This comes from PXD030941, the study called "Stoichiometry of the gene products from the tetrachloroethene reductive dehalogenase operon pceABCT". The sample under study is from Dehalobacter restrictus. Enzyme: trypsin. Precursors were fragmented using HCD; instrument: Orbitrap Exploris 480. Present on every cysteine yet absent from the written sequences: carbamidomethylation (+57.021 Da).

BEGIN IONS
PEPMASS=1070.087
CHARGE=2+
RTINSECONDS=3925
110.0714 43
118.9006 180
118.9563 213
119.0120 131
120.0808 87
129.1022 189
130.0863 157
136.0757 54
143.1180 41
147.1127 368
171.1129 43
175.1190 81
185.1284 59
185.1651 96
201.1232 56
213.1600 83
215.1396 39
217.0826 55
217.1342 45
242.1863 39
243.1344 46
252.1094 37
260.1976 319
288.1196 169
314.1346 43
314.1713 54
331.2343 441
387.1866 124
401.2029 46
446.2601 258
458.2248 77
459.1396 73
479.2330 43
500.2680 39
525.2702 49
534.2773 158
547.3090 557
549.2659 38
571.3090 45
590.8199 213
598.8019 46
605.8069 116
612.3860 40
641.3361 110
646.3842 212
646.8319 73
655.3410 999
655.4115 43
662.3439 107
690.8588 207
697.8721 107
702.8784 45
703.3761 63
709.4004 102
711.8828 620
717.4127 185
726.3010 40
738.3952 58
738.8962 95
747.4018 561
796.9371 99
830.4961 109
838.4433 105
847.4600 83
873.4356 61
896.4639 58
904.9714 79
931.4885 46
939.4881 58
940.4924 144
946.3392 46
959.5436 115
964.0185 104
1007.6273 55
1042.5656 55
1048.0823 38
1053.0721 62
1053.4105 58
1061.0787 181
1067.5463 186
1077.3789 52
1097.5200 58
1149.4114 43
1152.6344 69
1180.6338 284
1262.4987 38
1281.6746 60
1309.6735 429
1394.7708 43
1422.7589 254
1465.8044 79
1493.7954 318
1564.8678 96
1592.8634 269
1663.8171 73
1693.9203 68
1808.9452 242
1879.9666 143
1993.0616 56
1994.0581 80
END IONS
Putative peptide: VLGPARDETQIELAVTDAIK
Certainty: 0.99
Modified residues: none; Molecular formula: C93H159N25O32; Calculated mass: 2138.1583 Da; Intensity explained: 78%; Protein match: Phosphate propanoyltransferase (pduL, A0A857DK33); Protein positions: 64-83; Precursor neutral mass: 2138.159 Da; Order not shown by the fragments: V1-L2, G3-D7
Peaks accounted for: 129.10 y1-H2O | 130.09 y1-NH3 | 143.12 internal-LG-CO | 147.11 y1 | 171.11 internal-LG | 185.13 internal-LA | 185.17 a2 | 201.12 internal-VT | 213.16 b2 | 215.14 internal-IE-CO | 217.08 internal-TD | 242.19 a3 | 243.13 internal-IE | 260.20 y2 | 288.12 internal-TDA | 314.17 internal-ELA | 331.23 y3 | 387.19 internal-AVTD | 401.20 internal-TDAI | 446.26 y4 | 525.27 b10-H2O++ | 534.28 b10++ | 547.31 y5 | 590.82 b11++ | 646.83 b12-NH3++ | 655.34 b12++ | 702.88 b13-H2O++ | 703.38 b13-NH3++ | 709.40 b7 | 711.88 b13++ | 717.41 y7 | 738.40 b14-H2O++ | 738.90 b14-H2O++ isotope | 747.40 b14++ | 796.94 b15++ | 830.50 y8 | 838.44 b8 | 847.46 b16++ | 896.46 b17-NH3++ | 904.97 b17++ | 931.49 b18-H2O++ | 939.49 b9 | 940.49 b18++ | 959.54 y9 | 964.02 y18++ | 1061.08 precursor-H2O++ | 1067.55 b10 | 1152.63 a11 | 1180.63 b11 | 1281.67 a12 | 1309.67 b12 | 1394.77 a13 | 1422.76 b13 | 1465.80 a14 | 1493.80 b14 | 1564.87 a15 | 1592.86 b15 | 1693.92 b16 | 1808.95 b17 | 1879.97 b18 | 1993.06 b19 | 1994.06 b19 isotope